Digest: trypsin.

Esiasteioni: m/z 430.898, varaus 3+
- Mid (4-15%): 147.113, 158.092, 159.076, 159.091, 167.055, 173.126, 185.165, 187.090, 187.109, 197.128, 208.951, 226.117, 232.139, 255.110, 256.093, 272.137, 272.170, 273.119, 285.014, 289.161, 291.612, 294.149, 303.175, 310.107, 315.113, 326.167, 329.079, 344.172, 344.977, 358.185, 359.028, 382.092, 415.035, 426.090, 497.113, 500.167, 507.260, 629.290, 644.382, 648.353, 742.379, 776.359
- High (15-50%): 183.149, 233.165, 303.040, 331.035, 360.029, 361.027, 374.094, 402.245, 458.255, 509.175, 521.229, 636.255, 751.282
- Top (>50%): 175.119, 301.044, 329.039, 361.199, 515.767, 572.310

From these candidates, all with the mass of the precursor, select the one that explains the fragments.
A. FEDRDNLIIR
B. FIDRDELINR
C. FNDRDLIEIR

Option B: FIDRDELINR. Matched b and y ions per candidate: 2 for A, 8 for B and 2 for C.

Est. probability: 99%
Interpreted peaks:
175.119 → y1 +R
289.161 → y2 +N
402.245 → y3 +I
644.382 → y5 +EL
458.255 → y7^2 +RD
515.767 → y8^2 +D
572.310 → y9^2 +I
776.359 → b6
158.092 → y1-17
272.137 → y2-17
742.379 → y6-17
507.260 → y8-17^2
233.165 → a2